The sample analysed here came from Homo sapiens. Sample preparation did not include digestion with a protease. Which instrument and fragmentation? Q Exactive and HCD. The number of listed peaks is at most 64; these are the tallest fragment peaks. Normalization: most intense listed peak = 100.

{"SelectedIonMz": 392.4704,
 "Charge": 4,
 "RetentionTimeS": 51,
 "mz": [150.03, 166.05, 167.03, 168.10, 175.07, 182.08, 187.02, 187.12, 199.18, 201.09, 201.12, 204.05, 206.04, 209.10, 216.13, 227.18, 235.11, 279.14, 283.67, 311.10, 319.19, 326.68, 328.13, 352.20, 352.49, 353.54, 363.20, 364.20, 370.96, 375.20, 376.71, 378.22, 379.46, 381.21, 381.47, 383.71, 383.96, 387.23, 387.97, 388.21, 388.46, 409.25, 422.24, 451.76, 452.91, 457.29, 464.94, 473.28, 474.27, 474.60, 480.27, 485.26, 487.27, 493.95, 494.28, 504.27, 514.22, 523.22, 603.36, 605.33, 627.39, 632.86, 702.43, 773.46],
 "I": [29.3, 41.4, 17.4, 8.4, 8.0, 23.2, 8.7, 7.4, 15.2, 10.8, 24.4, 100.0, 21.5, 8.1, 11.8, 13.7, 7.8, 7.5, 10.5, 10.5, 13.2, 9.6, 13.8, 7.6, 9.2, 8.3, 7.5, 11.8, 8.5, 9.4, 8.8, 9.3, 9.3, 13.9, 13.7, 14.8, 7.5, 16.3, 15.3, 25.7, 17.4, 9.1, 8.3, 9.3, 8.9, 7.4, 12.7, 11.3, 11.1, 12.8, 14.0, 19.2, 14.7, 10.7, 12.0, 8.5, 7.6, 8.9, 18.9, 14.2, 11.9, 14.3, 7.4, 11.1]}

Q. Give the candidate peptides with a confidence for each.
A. SSKKYAEAVTRAKQ - 0.99

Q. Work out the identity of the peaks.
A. 175.07 b(2)+, 216.13 b(4)++, 387.23 y(7)++, 387.97 precursor-H2O++++, 388.21 precursor-NH3++++, 388.46 precursor-NH3++++ isotope, 422.24 y(11)+++, 451.76 y(8)++, 457.29 int(TRAK), 464.94 y(12)+++, 474.27 b(13)+++, 474.60 b(13)+++ isotope, 487.27 y(9)++, 493.95 y(13)+++, 494.28 y(13)+++ isotope, 603.36 y(5)+, 632.86 y(11)++, 702.43 y(6)+, 773.46 y(7)+

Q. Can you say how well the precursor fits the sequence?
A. Theoretical m/z = 392.4704, thus error = 0.0 ppm.

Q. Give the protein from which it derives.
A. Phosphoglycerate kinase 1 (PGK1, P00558), residues 320 to 333.